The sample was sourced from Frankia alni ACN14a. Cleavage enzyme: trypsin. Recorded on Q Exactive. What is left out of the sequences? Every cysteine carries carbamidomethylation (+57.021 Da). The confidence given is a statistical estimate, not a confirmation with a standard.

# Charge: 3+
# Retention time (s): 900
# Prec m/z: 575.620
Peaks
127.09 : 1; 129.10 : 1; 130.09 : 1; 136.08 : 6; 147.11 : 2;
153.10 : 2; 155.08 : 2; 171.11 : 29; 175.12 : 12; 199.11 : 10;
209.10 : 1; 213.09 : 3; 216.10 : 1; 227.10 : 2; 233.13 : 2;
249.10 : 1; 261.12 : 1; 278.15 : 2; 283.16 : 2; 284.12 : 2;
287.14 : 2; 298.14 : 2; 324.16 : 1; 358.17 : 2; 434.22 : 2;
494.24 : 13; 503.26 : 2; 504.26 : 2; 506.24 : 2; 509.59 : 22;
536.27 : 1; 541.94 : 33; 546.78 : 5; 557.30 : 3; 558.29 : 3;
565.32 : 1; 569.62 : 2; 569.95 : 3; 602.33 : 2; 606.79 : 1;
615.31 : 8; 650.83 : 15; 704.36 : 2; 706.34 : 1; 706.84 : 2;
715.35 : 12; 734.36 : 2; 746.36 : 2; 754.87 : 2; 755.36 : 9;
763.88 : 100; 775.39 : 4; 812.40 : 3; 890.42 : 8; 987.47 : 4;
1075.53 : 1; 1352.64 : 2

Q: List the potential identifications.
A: TPPEAHAAQQESFRR (very high)

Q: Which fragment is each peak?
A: 763.88 y13++; 541.94 y14+++; 171.11 a2+; 509.59 y13+++; 650.83 y11++; 175.12 y1+; 715.35 y12++; 199.11 b2+; 755.36 y13-NH3++; 615.31 y10++; 546.78 y9++; 812.40 y14++; 569.95 p-H2O+++ 13C; 227.10 int. PE; 569.62 p-H2O+++; 754.87 y13-H2O++; 706.84 y12-NH3++; 283.16 y4++; 506.24 int. PEAHA; 278.15 b3-H2O+; 298.14 int. PEA; 706.34 y12-H2O++; 606.79 y10-NH3++; 1075.53 y9-NH3+; 209.10 int. AH; 565.32 y4+; 324.16 int. PPE